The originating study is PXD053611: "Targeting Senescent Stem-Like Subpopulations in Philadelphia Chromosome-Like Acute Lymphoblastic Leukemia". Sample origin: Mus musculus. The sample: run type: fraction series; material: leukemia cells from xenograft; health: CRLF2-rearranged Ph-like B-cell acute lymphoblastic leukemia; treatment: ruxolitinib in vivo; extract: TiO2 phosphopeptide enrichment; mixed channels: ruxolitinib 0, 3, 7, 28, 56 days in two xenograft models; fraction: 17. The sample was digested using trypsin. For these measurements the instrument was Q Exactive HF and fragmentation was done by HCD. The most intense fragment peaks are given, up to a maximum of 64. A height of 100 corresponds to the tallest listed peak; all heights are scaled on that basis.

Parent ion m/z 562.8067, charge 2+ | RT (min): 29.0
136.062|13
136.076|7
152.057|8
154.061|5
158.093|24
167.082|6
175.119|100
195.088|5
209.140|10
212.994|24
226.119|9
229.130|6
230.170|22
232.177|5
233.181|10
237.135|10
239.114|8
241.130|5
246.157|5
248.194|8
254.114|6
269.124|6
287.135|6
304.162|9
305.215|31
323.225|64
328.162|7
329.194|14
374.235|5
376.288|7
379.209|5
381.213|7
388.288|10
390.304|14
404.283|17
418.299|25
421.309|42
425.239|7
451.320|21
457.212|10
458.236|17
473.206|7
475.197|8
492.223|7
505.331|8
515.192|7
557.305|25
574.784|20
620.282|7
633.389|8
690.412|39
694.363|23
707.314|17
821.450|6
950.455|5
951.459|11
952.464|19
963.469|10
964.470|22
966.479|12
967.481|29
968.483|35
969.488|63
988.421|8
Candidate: [TMTpro]-ISGAGMER, confident, 99%
Theoretical neutral mass: 1123.5980 Da
Error: +0.7 ppm
Protein: Heterogeneous nuclear ribonucleoprotein M (Hnrnpm, Q9D0E1)
Position in protein: 410-417
Taxon: Mus musculus
Residues the ladder does not order: G3-A4
Ions assigned:
136.062|13 "?"
136.076|7 "?"
152.057|8 "?"
154.061|5 "?"
158.093|24 "y1-NH3"
167.082|6 "?"
175.119|100 "y1"
195.088|5 "?"
209.140|10 "?"
212.994|24 "?"
226.119|9 "?"
229.130|6 "?"
230.170|22 "?"
232.177|5 "?"
233.181|10 "?"
237.135|10 "?"
239.114|8 "?"
241.130|5 "?"
246.157|5 "?"
248.194|8 "?"
254.114|6 "?"
269.124|6 "?"
287.135|6 "y2-NH3"
304.162|9 "y2"
305.215|31 "tag ion"
323.225|64 "?"
328.162|7 "?"
329.194|14 "?"
374.235|5 "?"
376.288|7 "?"
379.209|5 "?"
381.213|7 "?"
388.288|10 "?"
390.304|14 "a1"
404.283|17 "?"
418.299|25 "b1"
421.309|42 "?"
425.239|7 "?"
451.320|21 "?"
457.212|10 "?"
458.236|17 "?"
473.206|7 "?"
475.197|8 "y4-NH3"
492.223|7 "y4"
505.331|8 "b2"
515.192|7 "?"
557.305|25 "?"
574.784|20 "?"
620.282|7 "y6"
633.389|8 "b4"
690.412|39 "b5"
694.363|23 "?"
707.314|17 "y7"
821.450|6 "b6"
950.455|5 "?"
951.459|11 "?"
952.464|19 "?"
963.469|10 "?"
964.470|22 "?"
966.479|12 "?"
967.481|29 "?"
968.483|35 "?"
969.488|63 "?"
988.421|8 "?"